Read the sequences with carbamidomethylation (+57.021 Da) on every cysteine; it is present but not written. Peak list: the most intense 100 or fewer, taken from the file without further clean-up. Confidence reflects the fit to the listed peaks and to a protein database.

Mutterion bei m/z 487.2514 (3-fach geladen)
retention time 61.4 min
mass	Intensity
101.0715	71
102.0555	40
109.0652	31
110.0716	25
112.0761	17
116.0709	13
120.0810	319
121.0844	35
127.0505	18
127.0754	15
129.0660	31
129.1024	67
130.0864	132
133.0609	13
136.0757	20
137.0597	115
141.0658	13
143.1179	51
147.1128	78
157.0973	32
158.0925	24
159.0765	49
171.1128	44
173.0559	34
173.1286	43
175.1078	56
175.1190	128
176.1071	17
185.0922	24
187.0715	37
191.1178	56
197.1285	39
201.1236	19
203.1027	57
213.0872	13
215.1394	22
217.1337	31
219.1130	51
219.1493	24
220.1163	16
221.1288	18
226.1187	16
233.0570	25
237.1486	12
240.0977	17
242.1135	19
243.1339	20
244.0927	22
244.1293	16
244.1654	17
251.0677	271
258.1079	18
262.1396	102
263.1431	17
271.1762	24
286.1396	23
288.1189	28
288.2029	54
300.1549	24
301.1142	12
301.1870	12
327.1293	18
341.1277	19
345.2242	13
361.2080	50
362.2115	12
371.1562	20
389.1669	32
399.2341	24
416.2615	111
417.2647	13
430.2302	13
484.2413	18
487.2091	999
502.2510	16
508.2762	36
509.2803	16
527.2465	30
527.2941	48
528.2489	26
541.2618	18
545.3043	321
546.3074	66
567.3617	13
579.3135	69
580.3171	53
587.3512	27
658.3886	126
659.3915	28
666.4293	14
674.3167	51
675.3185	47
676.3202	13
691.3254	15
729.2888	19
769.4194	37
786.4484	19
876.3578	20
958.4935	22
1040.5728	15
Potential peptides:
1. TTGELGDQIEQLR, probability 99%
Modified residues: none; Error: +0.6 ppm; Share of listed intensity explained: 29%; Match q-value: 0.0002; Observed mass: 1458.732 Da
Fragment matches:
101.0715	imm. Q
102.0555	imm. E
158.0925	y1-NH3
175.1078	a2
175.1190	y1
185.0922	b2-H2O
203.1027	b2
242.1135	b3-H2O
271.1762	y2-NH3
286.1396	internal LGD
288.1189	internal TGE
288.2029	y2
300.1549	internal GEL
301.1142	internal GDQ
371.1562	b4-H2O
389.1669	b4
399.2341	y3-NH3
416.2615	y3
417.2647	y3 isotope
484.2413	b5-H2O
502.2510	b5
527.2941	y4-H2O
541.2618	b6-H2O
545.3043	y4
546.3074	y4 isotope
658.3886	y5
659.3915	y5 isotope
769.4194	y6-NH3
786.4484	y6
958.4935	y8

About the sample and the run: The protease here was trypsin. Acquired on Q Exactive.